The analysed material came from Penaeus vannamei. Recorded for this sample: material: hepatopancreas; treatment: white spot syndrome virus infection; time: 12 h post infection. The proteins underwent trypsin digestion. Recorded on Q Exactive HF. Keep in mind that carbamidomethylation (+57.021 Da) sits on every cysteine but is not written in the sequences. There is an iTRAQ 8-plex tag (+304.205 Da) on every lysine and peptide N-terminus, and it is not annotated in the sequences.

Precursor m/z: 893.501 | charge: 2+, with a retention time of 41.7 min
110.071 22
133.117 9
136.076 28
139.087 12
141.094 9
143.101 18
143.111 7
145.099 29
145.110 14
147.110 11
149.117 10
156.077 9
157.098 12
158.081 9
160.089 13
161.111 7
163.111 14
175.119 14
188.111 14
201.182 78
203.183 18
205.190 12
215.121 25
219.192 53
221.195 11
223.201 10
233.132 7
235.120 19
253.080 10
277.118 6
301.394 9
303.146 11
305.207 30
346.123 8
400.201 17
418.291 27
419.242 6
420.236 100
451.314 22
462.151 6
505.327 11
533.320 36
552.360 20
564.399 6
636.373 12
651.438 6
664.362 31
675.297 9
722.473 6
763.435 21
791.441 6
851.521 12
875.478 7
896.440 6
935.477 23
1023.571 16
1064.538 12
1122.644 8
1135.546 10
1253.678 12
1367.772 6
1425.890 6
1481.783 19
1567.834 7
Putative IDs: {"DLMVGDEASKL": "99%"}
PTMs: only the fixed ones
Theoretical neutral mass: 1784.9804 Da
Intensity explained: 31%
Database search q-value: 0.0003
Organism: Penaeus vannamei
Neutral mass: 1784.987 Da
Termini: one end was not made by the enzyme
Peak identities: 420.236 = b1+, 505.327 = a2+, 533.320 = b2+, 564.399 = y2+, 636.373 = a3+, 651.438 = y3+, 664.362 = b3+, 722.473 = y4+, 763.435 = b4+, 851.521 = y5+, 935.477 = b6+, 1023.571 = y7+, 1064.538 = b7+, 1122.644 = y8+, 1135.546 = b8+, 1253.678 = y9+